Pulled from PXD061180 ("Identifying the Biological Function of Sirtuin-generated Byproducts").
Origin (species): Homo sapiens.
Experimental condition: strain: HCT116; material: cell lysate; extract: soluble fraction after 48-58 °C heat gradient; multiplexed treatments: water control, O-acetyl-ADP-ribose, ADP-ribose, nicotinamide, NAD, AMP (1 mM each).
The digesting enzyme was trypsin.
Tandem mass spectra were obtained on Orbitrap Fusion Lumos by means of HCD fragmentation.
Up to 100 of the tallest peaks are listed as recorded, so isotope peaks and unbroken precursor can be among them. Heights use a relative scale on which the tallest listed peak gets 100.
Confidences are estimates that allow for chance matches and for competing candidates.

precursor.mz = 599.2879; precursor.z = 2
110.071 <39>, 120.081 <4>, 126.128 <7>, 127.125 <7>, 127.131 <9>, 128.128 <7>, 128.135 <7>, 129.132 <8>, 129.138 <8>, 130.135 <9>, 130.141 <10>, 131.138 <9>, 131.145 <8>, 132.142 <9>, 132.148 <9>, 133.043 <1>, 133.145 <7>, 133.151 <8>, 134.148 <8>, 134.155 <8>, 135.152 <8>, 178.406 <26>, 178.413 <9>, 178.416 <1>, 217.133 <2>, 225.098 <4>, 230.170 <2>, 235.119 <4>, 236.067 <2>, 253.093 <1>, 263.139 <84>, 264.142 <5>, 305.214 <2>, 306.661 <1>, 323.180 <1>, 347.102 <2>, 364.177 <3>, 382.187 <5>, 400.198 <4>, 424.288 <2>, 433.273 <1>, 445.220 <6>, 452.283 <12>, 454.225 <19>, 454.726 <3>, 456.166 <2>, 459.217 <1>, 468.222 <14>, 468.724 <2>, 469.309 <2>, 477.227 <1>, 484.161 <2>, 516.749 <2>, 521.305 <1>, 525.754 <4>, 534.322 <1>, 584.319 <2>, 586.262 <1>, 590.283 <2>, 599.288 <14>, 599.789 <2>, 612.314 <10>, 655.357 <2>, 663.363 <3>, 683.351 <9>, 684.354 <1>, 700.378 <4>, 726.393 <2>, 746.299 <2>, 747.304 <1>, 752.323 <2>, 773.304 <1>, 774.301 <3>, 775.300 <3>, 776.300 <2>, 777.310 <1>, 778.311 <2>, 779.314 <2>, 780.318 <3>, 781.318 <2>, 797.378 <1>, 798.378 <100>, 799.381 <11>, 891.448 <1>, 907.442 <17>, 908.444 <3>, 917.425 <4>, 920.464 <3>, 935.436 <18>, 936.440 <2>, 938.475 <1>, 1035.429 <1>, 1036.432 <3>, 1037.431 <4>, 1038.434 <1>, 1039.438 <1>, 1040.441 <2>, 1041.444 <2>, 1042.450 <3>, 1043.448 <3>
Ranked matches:
- [+304.2071]-FC[+57.0215]ADHPF, 0.98
PTMs: a TMTpro tag on the N-terminus and carbamidomethylation on C2 | Molecular formula: C49[13C]7H77N11[15N]2O14S | Bonds covered: 6 of 6 | Specificity: one end was not made by the enzyme | Order not fixed by the main ion series: none
Labelled peaks:
- 263.139: y2
- 400.198: y3
- 586.262: y5
- 746.299: y6
- 452.283: b1
- 612.314: b2
- 683.351: b3
- 798.378: b4
- 935.436: b5
- 468.222: b5++
- 516.749: b6++
- 382.187: y3-H2O
- 917.425: b5-H2O
- 459.217: b5-H2O++
- 424.288: a1
- 584.319: a2
- 655.357: a3
- 907.442: a5
- 590.283: precursor-H2O++
- 599.288: precursor++
- 225.098: int(DH-CO)
- 235.119: int(HP)
- 253.093: int(DH)
- 347.102: int(C[+57.0215]AD)
- 484.161: int(C[+57.0215]ADH)
- 110.071: imm. H
- 120.081: imm. F
- 133.043: imm. C(cam)
- 305.214: intact tag
- 126.128: reporter
- 127.125: reporter
- 127.131: reporter
- 128.128: reporter
- 128.135: reporter
- 129.132: reporter
- 129.138: reporter
- 130.135: reporter
- 130.141: reporter
- 131.138: reporter
- 131.145: reporter
- 132.142: reporter
- 132.148: reporter
- 133.145: reporter
- 133.151: reporter
- 134.148: reporter
- 134.155: reporter
- 135.152: reporter
- 264.142: y2 iso1
- 468.724: b5++ iso1
- 599.789: precursor++ iso1
- 684.354: b3 iso1
- 747.304: y6 iso1
- 799.381: b4 iso1
- 908.444: a5 iso1
- 936.440: b5 iso1